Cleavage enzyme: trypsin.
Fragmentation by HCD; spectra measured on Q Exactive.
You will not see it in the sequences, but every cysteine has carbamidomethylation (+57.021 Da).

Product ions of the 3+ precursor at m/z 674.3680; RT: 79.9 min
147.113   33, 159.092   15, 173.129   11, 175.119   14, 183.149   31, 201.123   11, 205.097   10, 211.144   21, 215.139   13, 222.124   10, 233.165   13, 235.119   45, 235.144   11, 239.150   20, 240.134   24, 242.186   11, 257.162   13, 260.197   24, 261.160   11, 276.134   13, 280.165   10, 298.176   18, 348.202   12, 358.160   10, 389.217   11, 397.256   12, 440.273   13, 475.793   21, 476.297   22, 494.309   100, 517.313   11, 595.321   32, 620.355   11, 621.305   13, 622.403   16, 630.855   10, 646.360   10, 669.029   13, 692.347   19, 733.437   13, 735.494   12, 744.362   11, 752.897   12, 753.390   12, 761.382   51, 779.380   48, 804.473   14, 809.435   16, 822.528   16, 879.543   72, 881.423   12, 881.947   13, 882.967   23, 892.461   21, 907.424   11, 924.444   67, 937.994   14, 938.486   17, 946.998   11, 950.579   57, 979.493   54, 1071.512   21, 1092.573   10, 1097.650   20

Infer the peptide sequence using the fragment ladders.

The precursor sits at m/z 674.3680 with charge 3+, so the neutral mass is 2020.082 Da.

From a start of water plus a proton (19.018), the y ions read from the C-terminal end:
y1 147.113: +128.095 = K
y2 260.197: +113.084 = L/I
y3 397.256: +137.059 = H
y4 494.309: +97.053 = P
y5 622.403: +128.094 = K
y6 735.494: +113.091 = L/I
y7 822.528: +87.034 = S
y8 879.543: +57.015 = G
y9 950.579: +71.036 = A
y10 1097.650: +147.071 = F
What is left from the last y ion to MH+: 923.44 = a gap of unknown composition

b fragments, read from the N-terminus, starting with one proton (1.007):
b2 257.162: +256.155 = a gap (could be K + Q, in either order)
b4 517.313: +260.151 = a gap (could be F + L/I, in either order)
b5 646.360: +129.047 = E
b6 761.382: +115.022 = D
b7 924.444: +163.062 = Y
b8 1071.512: +147.068 = F

From these steps alone: [256.155 Da][260.151 Da]EDYFAGSLKPHLK. Each L may be isoleucine.

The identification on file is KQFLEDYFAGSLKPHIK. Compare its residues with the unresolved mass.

The gap of 256.155 is KQ, calculated 256.154.
The gap of 260.151 is FL, calculated 260.152.
Peptide mass: 2020.078 Da (calculated).

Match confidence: very strong
Labelled peaks:
147.11: y1
260.20: y2
397.26: y3
494.31: y4
622.40: y5
735.49: y6
822.53: y7
879.54: y8
440.27: y8²⁺
950.58: y9
475.79: y9²⁺
1097.65: y10
630.86: y11²⁺
752.90: y13²⁺
809.44: y14²⁺
882.97: y15²⁺
947.00: y16²⁺
257.16: b2
517.31: b4
646.36: b5
761.38: b6
924.44: b7
1071.51: b8
937.99: b16²⁺
242.19: y2-H2O
476.30: y4-H2O
938.49: y16-NH3²⁺
239.15: b2-H2O
240.13: b2-NH3
744.36: b6-NH3
907.42: b7-NH3
173.13: internal SL-CO
201.12: internal SL
233.17: internal FL-CO
235.12: internal PH
261.16: internal FL
276.13: internal QF
348.20: internal PHI
358.16: internal LED
389.22: internal QFL